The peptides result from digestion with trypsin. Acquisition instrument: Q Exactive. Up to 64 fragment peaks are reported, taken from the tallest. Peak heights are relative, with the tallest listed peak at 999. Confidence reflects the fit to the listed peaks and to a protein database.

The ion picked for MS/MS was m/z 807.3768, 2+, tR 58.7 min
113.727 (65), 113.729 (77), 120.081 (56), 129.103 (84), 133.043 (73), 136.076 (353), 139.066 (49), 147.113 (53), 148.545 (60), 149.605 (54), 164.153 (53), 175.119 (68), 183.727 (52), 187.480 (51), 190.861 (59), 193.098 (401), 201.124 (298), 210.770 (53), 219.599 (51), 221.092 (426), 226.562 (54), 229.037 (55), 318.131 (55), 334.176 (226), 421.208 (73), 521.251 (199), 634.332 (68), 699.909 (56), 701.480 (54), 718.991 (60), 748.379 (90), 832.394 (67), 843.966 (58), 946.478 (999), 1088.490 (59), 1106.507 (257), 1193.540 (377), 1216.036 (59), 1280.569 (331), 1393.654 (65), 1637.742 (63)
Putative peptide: GYLSSC[Carbamidomethyl]PTNLGTGMR
Probability: 0.99
Modified residues: carbamidomethylation on C6
Monoisotopic mass: 1612.7338 Da
Precursor mass error: +3.3 ppm
Explained intensity: 77%
Bonds covered: 9 of 14
Termini: one end was not made by the enzyme
Residues the ladder does not order: G1-Y2, P7-T8, G11-M14
Peak annotations:
- 946.478: y9
- 221.092: b2
- 193.098: a2
- 1193.540: y11
- 136.076: immonium Y
- 1280.569: y12
- 201.124: internal-LS
- 1106.507: y10
- 334.176: b3
- 521.251: y5
- 748.379: y7
- 133.043: immonium C(cam)
- 421.208: b4
- 175.119: y1
- 634.332: y6
- 832.394: y8-NH3
- 1393.654: y13
- 1088.490: y10-H2O